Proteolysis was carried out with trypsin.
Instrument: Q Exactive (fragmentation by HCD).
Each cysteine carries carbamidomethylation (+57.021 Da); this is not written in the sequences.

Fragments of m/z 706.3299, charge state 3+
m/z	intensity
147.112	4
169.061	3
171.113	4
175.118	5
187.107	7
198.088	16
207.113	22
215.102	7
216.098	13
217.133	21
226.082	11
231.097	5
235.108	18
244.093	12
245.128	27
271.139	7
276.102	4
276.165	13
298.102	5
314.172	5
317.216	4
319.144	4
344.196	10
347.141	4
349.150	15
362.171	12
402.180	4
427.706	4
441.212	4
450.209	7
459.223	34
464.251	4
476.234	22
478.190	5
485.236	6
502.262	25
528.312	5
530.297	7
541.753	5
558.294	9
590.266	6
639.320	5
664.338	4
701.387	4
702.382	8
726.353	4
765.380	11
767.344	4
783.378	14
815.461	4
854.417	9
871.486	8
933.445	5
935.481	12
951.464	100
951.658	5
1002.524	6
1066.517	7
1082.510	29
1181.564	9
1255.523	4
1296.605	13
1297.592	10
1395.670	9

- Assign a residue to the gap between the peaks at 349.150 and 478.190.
  A residue mass of 129.043, that of glutamate (E), matches the observed gap of 129.040.

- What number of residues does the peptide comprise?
  19 amino acid residues.

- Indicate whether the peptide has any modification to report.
  No, there is none to report.

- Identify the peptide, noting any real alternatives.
  YANEPFVDVMPAGSHPETR (near certain)

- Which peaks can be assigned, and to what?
  y1 at 175.118; VD-CO internal at 187.107; AGS-H2O internal at 198.088; a2 at 207.113; VD internal at 215.102; AGS internal at 216.098; PF-CO internal at 217.133; NE-H2O internal at 226.082; ET internal at 231.097; b2 at 235.108; NE internal at 244.093; PF internal at 245.128; y2 at 276.165; VDV internal at 314.172; PFV internal at 344.196; b3 at 349.150; FVD internal at 362.171; y8++ at 427.706; PAGSH internal at 450.209; PFVD internal at 459.223; y9++ at 476.234; b4 at 478.190; y4-NH3 at 485.236; y4 at 502.262; y10++ at 541.753; PFVDV internal at 558.294; y5 at 639.320; y6 at 726.353; y7 at 783.378; y8 at 854.417; y9-H2O at 933.445; y9 at 951.464; y10 at 1082.510; y11 at 1181.564; y12 at 1296.605; y13 at 1395.670

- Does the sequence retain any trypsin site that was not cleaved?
  None.

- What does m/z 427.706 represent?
  The identity of the m/z 427.706 peak is y8++: the last 8 residues (AGSHPETR), charge 2+.

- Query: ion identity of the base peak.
  The peak at m/z 951.464 is the ion y9, which here means the last 9 residues (PAGSHPETR), charge 1+.

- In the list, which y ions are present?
  y1, y2, y4, y5, y6, y7, y8, y9, y10, y11, y12 and y13.